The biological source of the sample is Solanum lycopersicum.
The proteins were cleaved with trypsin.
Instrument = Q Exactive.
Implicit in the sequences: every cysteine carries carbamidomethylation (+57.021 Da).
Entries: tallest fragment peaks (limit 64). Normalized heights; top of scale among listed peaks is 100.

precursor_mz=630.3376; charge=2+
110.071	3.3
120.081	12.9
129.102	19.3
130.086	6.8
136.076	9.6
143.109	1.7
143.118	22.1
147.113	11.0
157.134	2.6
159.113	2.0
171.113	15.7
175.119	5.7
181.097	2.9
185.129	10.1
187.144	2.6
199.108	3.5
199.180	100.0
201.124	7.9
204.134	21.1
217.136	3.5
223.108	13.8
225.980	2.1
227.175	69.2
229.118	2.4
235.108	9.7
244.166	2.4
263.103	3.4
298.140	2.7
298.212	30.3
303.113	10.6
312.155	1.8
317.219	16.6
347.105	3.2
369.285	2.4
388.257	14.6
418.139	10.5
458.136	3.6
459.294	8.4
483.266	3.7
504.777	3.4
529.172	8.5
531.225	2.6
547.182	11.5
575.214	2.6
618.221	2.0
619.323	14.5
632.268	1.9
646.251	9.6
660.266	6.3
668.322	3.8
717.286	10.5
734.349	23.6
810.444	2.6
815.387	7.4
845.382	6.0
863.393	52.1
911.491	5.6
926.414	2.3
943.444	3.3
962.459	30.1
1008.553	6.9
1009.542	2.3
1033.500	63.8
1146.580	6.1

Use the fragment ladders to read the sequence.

Precursor m/z 630.3376, charge 2+, neutral mass 1258.661 Da.

y ladder from the C-terminus, baseline water + proton = 19.018:
y1 147.113: +128.095 = K
y2 204.134: +57.021 = G
y3 317.219: +113.085 = L/I
y4 388.257: +71.038 = A
y5 459.294: +71.037 = A
y6 619.323: +160.029 = C(+57.02)
y7 734.349: +115.026 = D
y8 863.393: +129.044 = E
y9 962.459: +99.066 = V
y10 1033.500: +71.041 = A
y11 1146.580: +113.080 = L/I
MH+ exceeds the last y ion by 113.09, corresponding to L/I

b series, N-terminal residue first, counted from a proton (1.007):
b2 227.175: +226.168 = tentatively L/I + L/I
b3 298.212: +71.037 = A

The spectrum is assigned to LLAVEDCAALGK, calculated mass 1258.659 Da. The masses do not tell L from I, so that choice is not read from the ladders.

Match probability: 99%
Ions assigned: 147.113 -> y1, 204.134 -> y2, 317.219 -> y3, 388.257 -> y4, 459.294 -> y5, 619.323 -> y6, 734.349 -> y7, 863.393 -> y8, 962.459 -> y9, 1033.500 -> y10, 1146.580 -> y11, 227.175 -> b2, 298.212 -> b3, 129.102 -> y1-H2O, 130.086 -> y1-NH3, 845.382 -> y8-H2O, 199.180 -> a2, 143.118 -> internal-AV-CO, 157.134 -> internal-LA-CO, 171.113 -> internal-AV, 185.129 -> internal-LA, 201.124 -> internal-VE-CO, 229.118 -> internal-VE, 303.113 -> internal-CAA, 347.105 -> internal-DCA, 418.139 -> internal-DCAA